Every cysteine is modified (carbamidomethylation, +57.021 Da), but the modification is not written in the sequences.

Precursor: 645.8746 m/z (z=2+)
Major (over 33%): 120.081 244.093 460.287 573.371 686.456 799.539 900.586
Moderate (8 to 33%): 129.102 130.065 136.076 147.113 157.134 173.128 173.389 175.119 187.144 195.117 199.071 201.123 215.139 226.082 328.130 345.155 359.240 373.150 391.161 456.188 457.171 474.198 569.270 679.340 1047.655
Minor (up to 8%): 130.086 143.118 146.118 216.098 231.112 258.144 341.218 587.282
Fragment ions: 175.12 y1; 359.24 y3; 460.29 y4; 573.37 y5; 686.46 y6; 799.54 y7; 900.59 y8; 1047.66 y9; 244.09 b2; 391.16 b3; 226.08 b2-H2O; 373.15 b3-H2O; 474.20 b4-H2O; 587.28 b5-H2O; 216.10 a2; 187.14 internal TL-CO; 215.14 internal TL; 120.08 immonium F
Best candidate: ENFTLLLTAIR
Probability correct: 99%
Mods: none; Mass error: +0.2 ppm; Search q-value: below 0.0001; Neutral mass: 1289.735 Da

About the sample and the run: Fecal microbes isolated by differential centrifugation; triflic acid protein extraction, reduction, alkylation, trypsin digestion (or FP-probe streptavidin enrichment); C18 desalting; 4 h nano C18 gradient; Orbitrap Fusion DDA, MS1 120K, MS2 30K. Sample details: organism: human gut microbiota; material: fecal microbes (stool). Protease used: trypsin. The spectra come from Orbitrap Fusion, and fragmentation was by HCD.